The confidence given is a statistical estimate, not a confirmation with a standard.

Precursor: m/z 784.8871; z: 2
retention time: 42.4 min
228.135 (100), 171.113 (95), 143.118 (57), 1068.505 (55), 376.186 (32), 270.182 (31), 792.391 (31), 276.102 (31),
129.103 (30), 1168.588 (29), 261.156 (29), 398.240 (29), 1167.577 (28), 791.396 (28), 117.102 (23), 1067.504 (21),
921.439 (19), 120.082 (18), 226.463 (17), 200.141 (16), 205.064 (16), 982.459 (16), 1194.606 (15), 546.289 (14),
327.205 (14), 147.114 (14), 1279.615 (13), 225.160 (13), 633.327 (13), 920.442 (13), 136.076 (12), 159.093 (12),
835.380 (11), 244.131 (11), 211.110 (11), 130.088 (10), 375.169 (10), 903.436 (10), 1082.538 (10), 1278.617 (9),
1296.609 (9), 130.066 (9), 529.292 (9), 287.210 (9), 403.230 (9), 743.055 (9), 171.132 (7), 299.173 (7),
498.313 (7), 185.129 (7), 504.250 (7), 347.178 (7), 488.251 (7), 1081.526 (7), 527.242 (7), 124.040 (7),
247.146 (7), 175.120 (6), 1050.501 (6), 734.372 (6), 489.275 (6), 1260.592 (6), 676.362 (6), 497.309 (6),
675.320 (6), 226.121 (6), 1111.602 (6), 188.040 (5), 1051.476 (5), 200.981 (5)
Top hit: GM[Oxidation]AVLVFSTDEAANK
Confidence: very strong, 99%
Mods: oxidation on M2
Monoisotopic mass: 1567.7552 Da
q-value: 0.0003
Labelled peaks: 120.082 -> imm. F | 129.103 -> y1-H2O | 130.088 -> y1-NH3 | 147.114 -> y1 | 205.064 -> b2 | 244.131 -> y2-NH3 | 261.156 -> y2 | 276.102 -> b3 | 347.178 -> a4 | 375.169 -> b4 | 403.230 -> y4 | 488.251 -> b5 | 835.380 -> y8 | 982.459 -> y9 | 1081.526 -> y10 | 1194.606 -> y11

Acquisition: Cleavage enzyme: trypsin. Fragmentation: HCD.